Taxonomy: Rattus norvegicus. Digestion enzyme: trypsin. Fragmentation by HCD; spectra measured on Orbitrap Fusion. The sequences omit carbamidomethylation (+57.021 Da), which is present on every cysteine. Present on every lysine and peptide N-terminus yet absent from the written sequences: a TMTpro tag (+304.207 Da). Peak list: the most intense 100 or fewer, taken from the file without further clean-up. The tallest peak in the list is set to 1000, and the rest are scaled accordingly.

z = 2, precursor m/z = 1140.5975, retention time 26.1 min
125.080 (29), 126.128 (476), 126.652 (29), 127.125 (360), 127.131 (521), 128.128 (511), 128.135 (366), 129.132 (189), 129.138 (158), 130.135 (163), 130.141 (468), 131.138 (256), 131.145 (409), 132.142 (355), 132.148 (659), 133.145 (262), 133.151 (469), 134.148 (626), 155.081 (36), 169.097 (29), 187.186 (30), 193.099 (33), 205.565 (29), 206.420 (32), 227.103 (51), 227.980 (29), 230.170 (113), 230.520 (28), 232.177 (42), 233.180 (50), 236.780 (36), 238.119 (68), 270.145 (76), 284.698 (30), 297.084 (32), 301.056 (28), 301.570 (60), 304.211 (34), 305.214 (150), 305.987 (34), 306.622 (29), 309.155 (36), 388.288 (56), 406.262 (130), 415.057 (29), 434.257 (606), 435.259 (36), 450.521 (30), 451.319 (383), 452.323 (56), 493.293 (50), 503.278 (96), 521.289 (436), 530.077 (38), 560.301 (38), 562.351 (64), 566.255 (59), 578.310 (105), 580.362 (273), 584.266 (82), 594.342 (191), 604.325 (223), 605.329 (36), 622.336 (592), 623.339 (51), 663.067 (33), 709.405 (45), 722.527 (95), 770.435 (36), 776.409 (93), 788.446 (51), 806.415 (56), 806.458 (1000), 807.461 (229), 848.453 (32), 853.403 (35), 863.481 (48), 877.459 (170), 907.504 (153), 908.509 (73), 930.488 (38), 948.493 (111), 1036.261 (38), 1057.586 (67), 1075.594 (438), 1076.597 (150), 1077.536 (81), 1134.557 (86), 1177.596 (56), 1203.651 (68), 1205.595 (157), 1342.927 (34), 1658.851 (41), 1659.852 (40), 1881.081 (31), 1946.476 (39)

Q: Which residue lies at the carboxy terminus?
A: Lysine (K).

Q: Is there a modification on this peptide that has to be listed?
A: No.

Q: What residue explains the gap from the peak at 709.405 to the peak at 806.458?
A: Gap: 97.053 | Match: proline (P) | Residue mass: 97.053

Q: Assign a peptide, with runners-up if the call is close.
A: ESTPGTAEGAPATPEEK (prob. 0.99)

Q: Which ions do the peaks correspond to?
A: reporter at 126.13, reporter at 127.13, reporter at 127.13, reporter at 128.13, reporter at 128.14, reporter at 129.13, reporter at 129.14, reporter at 130.14, reporter at 130.14, reporter at 131.14, reporter at 131.15, reporter at 132.14, reporter at 132.15, reporter at 133.15, reporter at 133.15, reporter at 134.15, internal PG at 155.08, internal AP at 169.10, internal PE at 227.10, internal PAT at 270.15, tag ion at 305.21, a1 at 406.26, b1 at 434.26, b1 isotope at 435.26, y1 at 451.32, y1 isotope at 452.32, a2 at 493.29, b2-18 at 503.28, b2 at 521.29, y2-18 at 562.35, y2 at 580.36, a3 at 594.34, b3-18 at 604.33, b3-18 isotope at 605.33, b3 at 622.34, b3 isotope at 623.34, y3 at 709.41, b5 at 776.41, y4-18 at 788.45, y4 at 806.46, y4 isotope at 807.46, b6 at 877.46, y5 at 907.50, y5 isotope at 908.51, b7-18 at 930.49, b7 at 948.49, y7-18 at 1057.59, y7 at 1075.59, y7 isotope at 1076.60, b8 at 1077.54, b9 at 1134.56, a10 at 1177.60, y9 at 1203.65, b10 at 1205.60, y14 at 1658.85, y14 isotope at 1659.85

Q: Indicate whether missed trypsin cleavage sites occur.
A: Missed cleavages: none.

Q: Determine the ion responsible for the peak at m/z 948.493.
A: The peak at m/z 948.493 comes from b7, that is, the first 7 residues (ESTPGTA), charge 1+.